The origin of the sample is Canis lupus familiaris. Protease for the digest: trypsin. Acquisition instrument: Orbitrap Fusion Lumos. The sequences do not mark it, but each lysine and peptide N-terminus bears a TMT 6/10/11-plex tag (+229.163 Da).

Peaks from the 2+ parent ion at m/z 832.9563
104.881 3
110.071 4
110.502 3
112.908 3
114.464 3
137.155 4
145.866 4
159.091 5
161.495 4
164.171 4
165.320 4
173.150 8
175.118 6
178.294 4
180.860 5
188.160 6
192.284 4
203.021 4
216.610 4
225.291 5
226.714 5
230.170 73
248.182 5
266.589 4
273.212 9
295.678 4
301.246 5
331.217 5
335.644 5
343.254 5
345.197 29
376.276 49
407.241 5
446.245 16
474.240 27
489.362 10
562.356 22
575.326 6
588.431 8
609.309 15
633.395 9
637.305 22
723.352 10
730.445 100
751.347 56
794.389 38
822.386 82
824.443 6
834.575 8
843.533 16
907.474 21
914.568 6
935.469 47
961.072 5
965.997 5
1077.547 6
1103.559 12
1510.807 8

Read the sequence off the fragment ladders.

The neutral mass is 1663.898 Da for the 2+ precursor at m/z 832.9563.

Stepping through the y ions from the C-terminus, beginning from water plus a proton (19.018):
y1 376.276: +357.258 = K(+229.16)
y2 562.356: +186.080 = W
y3 633.395: +71.039 = A
y4 730.445: +97.050 = P
y5 843.533: +113.088 = L/I
y6 914.568: +71.035 = A
Remainder from the last y ion to MH+: 750.34 = an unassigned stretch

b ions: N-terminus first, starting mass one proton (1.007):
b1 345.197: +344.190 = D with the terminal +229.16
b2 474.240: +129.043 = E
b3 637.305: +163.065 = Y
b4 751.347: +114.042 = N
b5 822.386: +71.039 = A
b6 935.469: +113.083 = L/I
b8 1103.559: +168.090 = possibly A + P (order not shown)
Remainder from the last b ion to MH+ minus water: 543.34 = possibly K(+229.16) + W (order not shown)

The matching peptide is DEYNALPAWK; 1663.898 Da is its calculated mass. Telling L from I takes more than these masses.

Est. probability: 0.99
Interpreted peaks: 376.276 [y_1]; 562.356 [y_2]; 633.395 [y_3]; 730.445 [y_4]; 843.533 [y_5]; 914.568 [y_6]; 345.197 [b_1]; 474.240 [b_2]; 637.305 [b_3]; 751.347 [b_4]; 822.386 [b_5]; 935.469 [b_6]; 1103.559 [b_8]; 446.245 [a_2]; 609.309 [a_3]; 723.352 [a_4]; 794.389 [a_5]; 907.474 [a_6]; 824.443 [precursor-17^2+]; 159.091 [W immonium]; 230.170 [tag ion]